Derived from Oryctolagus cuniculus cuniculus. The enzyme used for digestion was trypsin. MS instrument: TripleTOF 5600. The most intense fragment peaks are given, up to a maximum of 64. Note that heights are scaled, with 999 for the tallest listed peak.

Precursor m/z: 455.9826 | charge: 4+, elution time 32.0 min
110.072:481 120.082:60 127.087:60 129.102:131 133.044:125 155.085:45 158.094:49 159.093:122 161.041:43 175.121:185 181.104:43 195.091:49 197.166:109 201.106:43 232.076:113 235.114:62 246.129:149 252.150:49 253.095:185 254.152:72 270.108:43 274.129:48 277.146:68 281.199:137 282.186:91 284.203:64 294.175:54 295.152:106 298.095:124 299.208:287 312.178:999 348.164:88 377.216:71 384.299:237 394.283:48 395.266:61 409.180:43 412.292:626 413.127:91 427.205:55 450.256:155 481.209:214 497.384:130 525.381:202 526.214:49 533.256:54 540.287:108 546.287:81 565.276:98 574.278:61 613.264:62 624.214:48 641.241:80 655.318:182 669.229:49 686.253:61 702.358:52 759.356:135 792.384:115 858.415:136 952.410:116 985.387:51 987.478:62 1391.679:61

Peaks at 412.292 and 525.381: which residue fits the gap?
With a residue mass of 113.084, leucine or isoleucine (L/I) matches the gap of 113.089.

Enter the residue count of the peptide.
Length: 15 residues.

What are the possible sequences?
KGLLIAC[Carbamidomethyl]LC[Carbamidomethyl]HDLDHR (strong, 90%)

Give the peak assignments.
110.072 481 imm H
120.082 60 none
127.087 60 none
129.102 131 none
133.044 125 imm C(cam)
155.085 45 none
158.094 49 y1-NH3
159.093 122 none
161.041 43 none
175.121 185 y1
181.104 43 none
195.091 49 none
197.166 109 none
201.106 43 none
232.076 113 internal AC[Carbamidomethyl]
235.114 62 none
246.129 149 none
252.150 49 none
253.095 185 internal HD
254.152 72 none
270.108 43 none
274.129 48 none
277.146 68 none
281.199 137 b3-H2O
282.186 91 b3-NH3
284.203 64 none
294.175 54 none
295.152 106 y2-NH3
298.095 124 internal C[Carbamidomethyl]H
299.208 287 b3
312.178 999 y2
348.164 88 none
377.216 71 none
384.299 237 a4
394.283 48 b4-H2O
395.266 61 b4-NH3
409.180 43 y9^3+
412.292 626 b4
413.127 91 internal C[Carbamidomethyl]HD
427.205 55 y3
450.256 155 none
481.209 214 internal HDLD
497.384 130 a5
525.381 202 b5
526.214 49 internal LC[Carbamidomethyl]HD
533.256 54 y8^2+
540.287 108 y4
546.287 81 none
565.276 98 none
574.278 61 none
613.264 62 y9^2+
624.214 48 none
641.241 80 none
655.318 182 y5
669.229 49 none
686.253 61 none
702.358 52 none
759.356 135 none
792.384 115 y6
858.415 136 none
952.410 116 y7
985.387 51 none
987.478 62 none
1391.679 61 none

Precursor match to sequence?
The deviation from the calculated m/z of 455.9869 is -9.5 ppm.